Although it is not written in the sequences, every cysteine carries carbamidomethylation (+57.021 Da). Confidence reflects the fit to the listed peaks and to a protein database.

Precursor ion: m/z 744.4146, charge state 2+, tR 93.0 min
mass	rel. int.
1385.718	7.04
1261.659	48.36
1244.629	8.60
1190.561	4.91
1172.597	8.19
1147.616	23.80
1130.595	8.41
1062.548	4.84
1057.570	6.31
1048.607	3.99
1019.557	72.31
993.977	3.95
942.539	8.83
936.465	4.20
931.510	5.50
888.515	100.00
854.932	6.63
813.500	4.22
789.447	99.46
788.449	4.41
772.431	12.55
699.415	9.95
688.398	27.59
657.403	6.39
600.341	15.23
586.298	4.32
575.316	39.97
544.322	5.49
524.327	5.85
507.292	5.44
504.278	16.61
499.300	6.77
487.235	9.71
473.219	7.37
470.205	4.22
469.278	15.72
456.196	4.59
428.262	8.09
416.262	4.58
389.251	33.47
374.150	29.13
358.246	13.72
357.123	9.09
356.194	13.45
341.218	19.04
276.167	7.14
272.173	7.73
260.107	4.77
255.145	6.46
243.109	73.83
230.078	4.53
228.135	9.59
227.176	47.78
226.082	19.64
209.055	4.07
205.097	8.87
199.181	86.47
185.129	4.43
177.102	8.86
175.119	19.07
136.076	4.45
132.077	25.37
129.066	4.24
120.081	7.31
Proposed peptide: IINQMVTLADLTR 99%
Protein match: Cobaltochelatase subunit CobS (Pden_2189, A1B437); Location: 240-252; Species: Paracoccus denitrificans; Residues whose order the peaks leave open: none
Fragment ions: 175.119 [y1], 185.129 [int. LA], 199.181 [a2], 227.176 [b2], 228.135 [int. IN], 243.109 [int. NQ], 260.107 [int. QM], 276.167 [y2], 341.218 [b3], 356.194 [int. INQ], 374.150 [int. NQM], 389.251 [y3], 469.278 [b4], 473.219 [int. NQMV], 487.235 [int. INQM], 504.278 [y4], 575.316 [y5], 688.398 [y6], 789.447 [y7], 888.515 [y8], 1019.557 [y9], 1130.595 [y10-NH3], 1147.616 [y10], 1244.629 [y11-NH3], 1261.659 [y11]

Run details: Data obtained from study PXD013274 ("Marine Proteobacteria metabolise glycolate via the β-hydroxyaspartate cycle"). Material from Paracoccus denitrificans PD1222 was analysed. Conditions of this sample: strain: PD1222; material: cells; time: mid-exponential phase; extract: SDS lysate, tryptic peptides (SP3). The protease here was trypsin. Instrument: Q Exactive.